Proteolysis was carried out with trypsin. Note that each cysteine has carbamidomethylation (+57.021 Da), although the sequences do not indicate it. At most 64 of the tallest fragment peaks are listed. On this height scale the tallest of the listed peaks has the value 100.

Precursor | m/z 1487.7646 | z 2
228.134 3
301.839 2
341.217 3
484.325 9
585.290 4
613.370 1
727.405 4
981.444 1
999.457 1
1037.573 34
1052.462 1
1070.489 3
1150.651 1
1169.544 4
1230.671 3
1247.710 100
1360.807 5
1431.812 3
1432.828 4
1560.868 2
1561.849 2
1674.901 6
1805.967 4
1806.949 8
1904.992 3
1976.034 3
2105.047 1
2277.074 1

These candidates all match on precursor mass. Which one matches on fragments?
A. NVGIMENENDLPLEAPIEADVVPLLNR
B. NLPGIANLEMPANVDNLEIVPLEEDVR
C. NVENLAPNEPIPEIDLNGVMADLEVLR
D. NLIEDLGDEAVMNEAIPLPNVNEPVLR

Candidate D, NLIEDLGDEAVMNEAIPLPNVNEPVLR.

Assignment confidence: very high
Assigned peaks: 228.13 [b2], 341.22 [b3], 484.33 [y4], 585.29 [b5], 613.37 [y5], 727.41 [y6], 981.44 [b9-H2O], 999.46 [b9], 1037.57 [y9], 1070.49 [b10], 1150.65 [y10], 1230.67 [y11-NH3], 1247.71 [y11], 1360.81 [y12], 1431.81 [y13], 1560.87 [y14], 1674.90 [y15], 1805.97 [y16], 1904.99 [y17], 1976.03 [y18]